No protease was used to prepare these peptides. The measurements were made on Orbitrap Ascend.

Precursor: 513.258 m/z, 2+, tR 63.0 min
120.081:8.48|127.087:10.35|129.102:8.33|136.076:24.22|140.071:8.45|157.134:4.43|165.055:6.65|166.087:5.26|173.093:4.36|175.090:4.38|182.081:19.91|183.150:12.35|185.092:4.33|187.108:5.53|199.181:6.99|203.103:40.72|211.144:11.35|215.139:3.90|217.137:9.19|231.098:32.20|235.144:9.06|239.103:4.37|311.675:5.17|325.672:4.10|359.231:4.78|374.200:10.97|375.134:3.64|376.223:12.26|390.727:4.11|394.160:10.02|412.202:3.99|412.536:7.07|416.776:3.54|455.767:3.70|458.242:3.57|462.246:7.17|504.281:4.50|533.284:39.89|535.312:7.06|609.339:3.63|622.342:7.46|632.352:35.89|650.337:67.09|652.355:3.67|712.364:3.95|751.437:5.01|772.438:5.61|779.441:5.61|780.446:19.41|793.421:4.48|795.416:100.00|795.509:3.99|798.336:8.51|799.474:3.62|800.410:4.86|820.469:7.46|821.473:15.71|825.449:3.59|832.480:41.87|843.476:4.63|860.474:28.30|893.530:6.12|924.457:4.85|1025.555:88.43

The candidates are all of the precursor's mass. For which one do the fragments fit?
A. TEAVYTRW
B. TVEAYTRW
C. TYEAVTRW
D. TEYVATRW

Select D (TEYVATRW). Looking at matched b and y ions, we get 4 for A, 2 for B, 4 for C and 7 for D.

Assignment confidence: 0.99
Interpreted peaks:
- 136.076: imm. Y
- 203.103: a_2
- 231.098: b_2
- 394.160: b_3
- 462.246: y_3
- 533.284: y_4
- 632.352: y_5
- 795.416: y_6
- 924.457: y_7